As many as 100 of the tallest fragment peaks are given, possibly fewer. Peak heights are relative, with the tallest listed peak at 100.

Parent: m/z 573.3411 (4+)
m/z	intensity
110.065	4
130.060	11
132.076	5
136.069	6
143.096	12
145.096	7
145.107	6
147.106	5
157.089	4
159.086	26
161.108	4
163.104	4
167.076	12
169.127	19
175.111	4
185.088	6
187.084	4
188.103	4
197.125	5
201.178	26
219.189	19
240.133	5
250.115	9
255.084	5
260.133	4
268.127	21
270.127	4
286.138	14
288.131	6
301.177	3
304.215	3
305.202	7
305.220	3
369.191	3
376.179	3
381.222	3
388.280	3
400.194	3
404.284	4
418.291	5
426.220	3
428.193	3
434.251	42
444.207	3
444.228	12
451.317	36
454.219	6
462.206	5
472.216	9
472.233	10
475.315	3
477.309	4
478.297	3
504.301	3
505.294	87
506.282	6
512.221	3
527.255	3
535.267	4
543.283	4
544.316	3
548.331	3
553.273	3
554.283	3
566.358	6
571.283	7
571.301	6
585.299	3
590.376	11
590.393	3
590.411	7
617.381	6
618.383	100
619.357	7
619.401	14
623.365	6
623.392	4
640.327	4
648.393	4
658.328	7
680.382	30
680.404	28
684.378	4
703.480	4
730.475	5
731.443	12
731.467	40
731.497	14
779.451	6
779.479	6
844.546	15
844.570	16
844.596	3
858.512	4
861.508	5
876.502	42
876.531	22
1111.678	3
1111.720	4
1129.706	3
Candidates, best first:
1) (+304.21)-EAIILPSTWVPVGGDK(+304.21), probability 99%
Mods: an iTRAQ 8-plex tag on the N-terminus and an iTRAQ 8-plex tag on K16
Calculated mass: 2289.3194 Da
Share of listed intensity explained: 48%
Bond coverage: 10 of 15
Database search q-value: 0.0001
Protein match: Cupin type-1 domain-containing protein (Ahy_B03g068481, A0A445AA44)
Protein positions: 470-485
Species: Arachis hypogaea
Measured neutral mass: 2289.335 Da
What each peak is:
618.383	b3
505.294	b2
434.251	b1
876.502	y6
731.467	b4
451.317	y1
680.382	y4
268.127	internal PST-H2O
844.546	b5
286.138	internal PST
590.376	a3
472.216	internal PSTW
571.283	internal PSTWV
288.131	internal TW
779.451	y5
623.365	y3
858.512	y6-H2O
381.222	y5-H2O++
1111.678	b8-H2O
548.331	y2-H2O

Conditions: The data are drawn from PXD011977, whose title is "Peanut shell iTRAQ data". Species of origin: Arachis hypogaea. Recorded for this sample: run type: fraction series; material: shell; extract: high-pH reversed-phase peptide fraction; itraq channels: mixed treatment conditions. Cleavage enzyme: trypsin. Acquisition was done on TripleTOF 5600.